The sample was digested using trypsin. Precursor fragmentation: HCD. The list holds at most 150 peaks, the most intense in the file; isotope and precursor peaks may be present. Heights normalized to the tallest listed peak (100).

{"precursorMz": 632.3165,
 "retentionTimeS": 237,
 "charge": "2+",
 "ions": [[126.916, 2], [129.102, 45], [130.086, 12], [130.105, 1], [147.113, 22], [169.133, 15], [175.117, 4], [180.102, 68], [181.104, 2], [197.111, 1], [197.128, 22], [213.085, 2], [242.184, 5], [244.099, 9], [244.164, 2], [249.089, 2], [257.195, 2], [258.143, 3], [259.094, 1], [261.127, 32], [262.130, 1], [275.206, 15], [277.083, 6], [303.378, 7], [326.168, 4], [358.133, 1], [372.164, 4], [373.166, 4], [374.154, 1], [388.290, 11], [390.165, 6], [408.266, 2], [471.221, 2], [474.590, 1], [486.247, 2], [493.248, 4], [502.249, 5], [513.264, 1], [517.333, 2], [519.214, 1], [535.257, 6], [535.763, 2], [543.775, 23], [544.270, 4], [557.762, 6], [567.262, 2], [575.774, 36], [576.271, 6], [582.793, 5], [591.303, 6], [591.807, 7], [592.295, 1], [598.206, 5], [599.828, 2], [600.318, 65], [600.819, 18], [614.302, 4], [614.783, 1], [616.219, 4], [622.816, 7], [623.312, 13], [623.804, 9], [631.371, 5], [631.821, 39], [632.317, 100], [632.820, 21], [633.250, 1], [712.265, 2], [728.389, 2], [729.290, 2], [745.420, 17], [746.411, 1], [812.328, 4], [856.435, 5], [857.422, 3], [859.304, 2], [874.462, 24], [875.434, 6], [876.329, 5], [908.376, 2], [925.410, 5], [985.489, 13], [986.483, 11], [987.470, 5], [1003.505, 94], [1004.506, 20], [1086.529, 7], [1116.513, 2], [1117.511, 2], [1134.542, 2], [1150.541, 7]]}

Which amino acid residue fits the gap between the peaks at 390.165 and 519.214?
A difference of 129.049 is observed; it matches glutamate (E), residue mass 129.043.

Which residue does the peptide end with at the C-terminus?
Lysine, symbol K.

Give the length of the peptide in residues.
Residue count: 10.

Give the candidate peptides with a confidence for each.
LM[Oxidation]EENNELKK
Estimated confidence: 0.99
Other possibilities: none in contention

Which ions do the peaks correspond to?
[(129.102, "y1-H2O"), (130.086, "y1-NH3"), (130.105, "y1-H2O 13C"), (147.113, "y1"), (197.128, "b2-CH4SO"), (242.184, "int(LK)"), (249.089, "int(M[Oxidation]E-CO)"), (257.195, "y2-H2O"), (259.094, "int(EE)"), (261.127, "b2"), (262.130, "b2 13C"), (275.206, "y2"), (277.083, "int(M[Oxidation]E)"), (326.168, "b3-CH4SO"), (358.133, "int(ENN)"), (372.164, "b3-H2O"), (388.290, "y3"), (390.165, "b3"), (471.221, "int(NNEL)"), (493.248, "y8-H2O^2"), (502.249, "y8^2"), (517.333, "y4"), (519.214, "b4"), (543.775, "y9-CH4SO^2"), (567.262, "y9-NH3^2"), (575.774, "y9^2"), (576.271, "y9^2 13C"), (600.318, "prec-CH4SO^2"), (600.819, "prec-CH4SO^2 13C"), (616.219, "b5-NH3"), (623.312, "prec-H2O^2"), (623.804, "prec-NH3^2"), (632.317, "prec^2"), (632.820, "prec^2 13C"), (728.389, "y6-NH3"), (729.290, "b6-H2O"), (745.420, "y6"), (857.422, "y7-NH3"), (859.304, "b7-NH3"), (874.462, "y7"), (876.329, "b7"), (985.489, "y8-H2O"), (986.483, "y8-H2O 13C"), (1003.505, "y8"), (1004.506, "y8 13C"), (1117.511, "b9"), (1150.541, "y9")]

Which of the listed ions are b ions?
b2, b3, b4, b7 and b9.

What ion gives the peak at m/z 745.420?
That's y6 at m/z 745.420, in other words the last 6 residues (NNELKK), charge 1+.

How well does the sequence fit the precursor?
The calculated m/z is 632.3161, so the error is +0.6 ppm.

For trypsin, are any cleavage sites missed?
The enzyme failed to cut after K9, giving a count of 1.